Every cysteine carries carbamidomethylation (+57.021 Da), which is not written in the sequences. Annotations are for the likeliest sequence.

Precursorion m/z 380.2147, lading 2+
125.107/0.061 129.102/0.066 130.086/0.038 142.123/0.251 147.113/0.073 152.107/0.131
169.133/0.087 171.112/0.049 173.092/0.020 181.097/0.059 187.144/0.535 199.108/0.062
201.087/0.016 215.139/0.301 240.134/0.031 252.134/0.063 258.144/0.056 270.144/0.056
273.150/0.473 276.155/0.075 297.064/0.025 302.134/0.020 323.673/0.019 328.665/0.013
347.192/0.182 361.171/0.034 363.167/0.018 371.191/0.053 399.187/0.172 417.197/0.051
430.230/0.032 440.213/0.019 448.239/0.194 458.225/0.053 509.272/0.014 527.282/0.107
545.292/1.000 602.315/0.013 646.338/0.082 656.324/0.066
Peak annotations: {"129.102": "y1-H2O", "130.086": "y1-NH3", "147.113": "y1", "171.112": "int(TP-CO)", "173.092": "int(TA)", "181.097": "int(TP-H2O)", "187.144": "a2", "199.108": "int(TP)", "201.087": "int(AE)", "215.139": "b2", "252.134": "int(PTA-H2O)", "258.144": "y2-H2O", "270.144": "int(PTA)", "273.150": "y5(2+)", "276.155": "y2", "302.134": "int(TAE)", "323.673": "y6(2+)", "347.192": "y3", "371.191": "int(TPTA)", "399.187": "int(PTAE)", "430.230": "y4-H2O", "448.239": "y4", "527.282": "y5-H2O", "545.292": "y5", "646.338": "y6"}
Top candidate: LTPTAEK
ID confidence: very high
Other contenders: nothing close
Formula: C33H58N8O12 | Precursor error: -3.4 ppm | Intensity explained: 81% | Precursor neutral mass: 758.415 Da

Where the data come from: Source species: Homo sapiens. The peptides come from proteins digested with trypsin. Precursor fragmentation: HCD.